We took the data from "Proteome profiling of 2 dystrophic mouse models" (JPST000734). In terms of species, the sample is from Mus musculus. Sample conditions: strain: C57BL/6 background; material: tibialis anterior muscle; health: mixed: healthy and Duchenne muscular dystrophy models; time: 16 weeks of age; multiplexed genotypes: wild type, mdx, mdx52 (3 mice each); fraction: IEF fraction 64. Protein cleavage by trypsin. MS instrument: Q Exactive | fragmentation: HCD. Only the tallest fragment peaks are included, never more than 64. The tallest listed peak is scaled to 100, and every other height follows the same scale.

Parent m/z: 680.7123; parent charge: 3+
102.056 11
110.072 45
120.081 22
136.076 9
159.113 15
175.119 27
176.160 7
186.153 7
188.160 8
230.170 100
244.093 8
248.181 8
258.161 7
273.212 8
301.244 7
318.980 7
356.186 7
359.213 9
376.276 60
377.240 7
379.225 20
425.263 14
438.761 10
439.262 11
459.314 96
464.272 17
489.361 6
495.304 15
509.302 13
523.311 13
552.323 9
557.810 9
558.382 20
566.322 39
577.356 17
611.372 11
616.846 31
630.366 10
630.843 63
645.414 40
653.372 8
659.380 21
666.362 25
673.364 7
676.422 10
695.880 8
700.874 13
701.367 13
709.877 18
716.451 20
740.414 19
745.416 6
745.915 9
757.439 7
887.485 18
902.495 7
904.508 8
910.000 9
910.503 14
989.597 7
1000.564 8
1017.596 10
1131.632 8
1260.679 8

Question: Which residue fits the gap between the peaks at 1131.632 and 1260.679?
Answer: gap=129.047; residue=glutamate (E); residue mass=129.043

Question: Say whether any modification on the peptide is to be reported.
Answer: Yes. The peptide carries the following: a TMT 6/10/11-plex tag on the N-terminus, oxidation on M12 and a TMT 6/10/11-plex tag on K13.

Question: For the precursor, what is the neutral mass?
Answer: Computed: 2039.115 Da. Method: (m/z − 1.00728) × 3.

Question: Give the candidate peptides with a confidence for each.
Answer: {"[+229.1629]-ERIEFLNEASVM[+15.9949]K[+229.1629]": 0.99}

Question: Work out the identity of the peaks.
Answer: 230.170 is whole tag | 459.314 is y_2-CH4SO | 630.843 is b_8++ | 376.276 is y_1 | 645.414 is y_4-CH4SO | 566.322 is b_7++ | 666.362 is b_9++ | 120.081 is immonium F | 659.380 is p-CH4SO+++ | 716.451 is y_5-CH4SO | 558.382 is y_3-CH4SO | 379.225 is b_4++ | 740.414 is b_4-NH3 | 887.485 is b_5-NH3 | 709.877 is b_10++ | 523.311 is y_2 | 509.302 is b_6++ | 701.367 is b_10-NH3++ | 700.874 is b_10-H2O++ | 611.372 is b_3-NH3 | 102.056 is immonium E | 1017.596 is b_6 | 359.213 is b_1 | 557.810 is b_7-NH3++ | 1000.564 is b_6-NH3 | 1260.679 is b_8 | 1131.632 is b_7 | 904.508 is b_5 | 989.597 is a_6 | 258.161 is b_2++ | 757.439 is b_4

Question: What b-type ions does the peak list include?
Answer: b1, b2, b4, b5, b6, b7, b8, b9 and b10.

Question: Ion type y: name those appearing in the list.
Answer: y1 and y2.

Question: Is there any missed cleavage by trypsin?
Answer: The chain stayed uncut after R2, which makes 1.

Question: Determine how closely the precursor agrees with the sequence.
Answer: Calculated m/z: 680.7115; error: +1.2 ppm.